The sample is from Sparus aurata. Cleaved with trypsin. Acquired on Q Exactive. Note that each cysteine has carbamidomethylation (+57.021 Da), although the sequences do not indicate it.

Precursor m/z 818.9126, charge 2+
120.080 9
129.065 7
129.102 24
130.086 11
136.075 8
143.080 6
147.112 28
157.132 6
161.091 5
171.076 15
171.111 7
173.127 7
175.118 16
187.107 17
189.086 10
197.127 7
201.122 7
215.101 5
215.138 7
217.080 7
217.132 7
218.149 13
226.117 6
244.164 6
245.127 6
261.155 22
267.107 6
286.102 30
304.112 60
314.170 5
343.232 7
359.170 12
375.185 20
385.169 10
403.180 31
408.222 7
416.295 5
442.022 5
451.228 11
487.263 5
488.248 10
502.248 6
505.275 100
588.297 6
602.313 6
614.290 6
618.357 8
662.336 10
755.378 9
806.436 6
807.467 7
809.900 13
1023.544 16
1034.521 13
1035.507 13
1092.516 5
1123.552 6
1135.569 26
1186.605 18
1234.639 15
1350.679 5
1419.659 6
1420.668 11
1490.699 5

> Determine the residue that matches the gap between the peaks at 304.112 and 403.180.
The gap equals 99.068 and corresponds to valine (V), which has a residue mass of 99.068.

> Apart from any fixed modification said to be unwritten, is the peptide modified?
Negative.

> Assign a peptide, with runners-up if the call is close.
STDVVTNNSTLPFNK
Confidence: 99%

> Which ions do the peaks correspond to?
| m/z | ion |
|---|---|
| 505.275 | y4 |
| 304.112 | b3 |
| 403.180 | b4 |
| 286.102 | b3-H2O |
| 147.112 | y1 |
| 1135.569 | y10 |
| 129.102 | y1-H2O |
| 261.155 | y2 |
| 375.185 | a4 |
| 187.107 | internal-DV-CO |
| 171.076 | b2-H2O |
| 1234.639 | y11 |
| 809.900 | precursor-H2O++ |
| 1034.521 | y9 |
| 359.170 | internal-PFN |
| 130.086 | y1-NH3 |
| 189.086 | b2 |
| 385.169 | b4-H2O |
| 488.248 | y4-NH3 |
| 120.080 | Imm-F |
| 618.357 | y5 |
| 201.122 | internal-VT |
| 217.132 | internal-PF-CO |
| 215.138 | internal-TL |
| 408.222 | y3 |
| 173.127 | internal-VT-CO |
| 197.127 | internal-TL-H2O |
| 217.080 | internal-TD |
| 245.127 | internal-PF |
| 806.436 | y7 |
| 502.248 | b5 |
| 487.263 | y4-H2O |
| 215.101 | internal-DV |
| 1490.699 | b14 |
| 161.091 | a2 |
| 314.170 | internal-DVV |

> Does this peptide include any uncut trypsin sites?
The peptide contains none.